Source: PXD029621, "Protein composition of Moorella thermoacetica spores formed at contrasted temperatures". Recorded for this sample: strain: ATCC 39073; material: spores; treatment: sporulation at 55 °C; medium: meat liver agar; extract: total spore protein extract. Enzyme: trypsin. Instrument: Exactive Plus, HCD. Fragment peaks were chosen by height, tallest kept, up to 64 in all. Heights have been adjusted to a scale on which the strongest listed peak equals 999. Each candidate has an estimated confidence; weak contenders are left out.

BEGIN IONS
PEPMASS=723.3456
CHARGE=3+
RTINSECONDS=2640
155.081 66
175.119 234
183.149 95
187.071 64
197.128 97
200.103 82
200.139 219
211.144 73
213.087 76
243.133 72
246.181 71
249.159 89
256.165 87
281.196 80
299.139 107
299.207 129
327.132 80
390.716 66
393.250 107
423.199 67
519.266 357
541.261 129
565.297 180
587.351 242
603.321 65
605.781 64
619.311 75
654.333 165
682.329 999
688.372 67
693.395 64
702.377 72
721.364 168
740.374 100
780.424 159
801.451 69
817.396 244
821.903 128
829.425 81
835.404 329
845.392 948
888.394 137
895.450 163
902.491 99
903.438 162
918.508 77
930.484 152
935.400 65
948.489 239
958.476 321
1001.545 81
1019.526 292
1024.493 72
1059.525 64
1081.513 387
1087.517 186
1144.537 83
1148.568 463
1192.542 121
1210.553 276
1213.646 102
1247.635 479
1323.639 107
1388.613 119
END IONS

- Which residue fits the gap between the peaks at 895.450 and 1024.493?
  The step is 129.043; glutamate (E) has residue mass 129.043 and matches it.

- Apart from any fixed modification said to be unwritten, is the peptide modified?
  No, none.

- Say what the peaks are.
  * 246.181 = y2
* 393.250 = y3
* 197.128 = y3++
* 565.297 = y5
* 693.395 = y6
* 780.424 = y7
* 390.716 = y7++
* 895.450 = y8
* 1024.493 = y9
* 1081.513 = y10
* 541.261 = y10++
* 1210.553 = y11
* 605.781 = y11++
* 1323.639 = y12
* 519.266 = b5
* 682.329 = b6
* 845.392 = b7
* 423.199 = b7++
* 958.476 = b8
* 1087.517 = b9
* 1144.537 = b10
* 1388.613 = b12
* 888.394 = b16++
* 1192.542 = y11-H2O
* 654.333 = a6
* 817.396 = a7
* 930.484 = a8
* 1059.525 = a9
* 187.071 = int. EG
* 200.103 = int. GAA
* 243.133 = int. LE
* 299.139 = int. YY-CO
* 327.132 = int. YY

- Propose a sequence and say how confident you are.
  RGAAYYYLEGEDSKGDFVK, probability 0.99

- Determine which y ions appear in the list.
  y2, y3, y5, y6, y7, y8, y9, y10, y11 and y12.

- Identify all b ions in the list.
  b5, b6, b7, b8, b9, b10, b12 and b16.

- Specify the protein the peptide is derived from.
  glucose-6-phosphate isomerase (Moth_0508, Q2RL51), residues 181 to 199 (other genes whose proteins hold it: 1).

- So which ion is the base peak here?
  At m/z 682.329 the ion is b6, which denotes the first 6 residues (RGAAYY), charge 1+.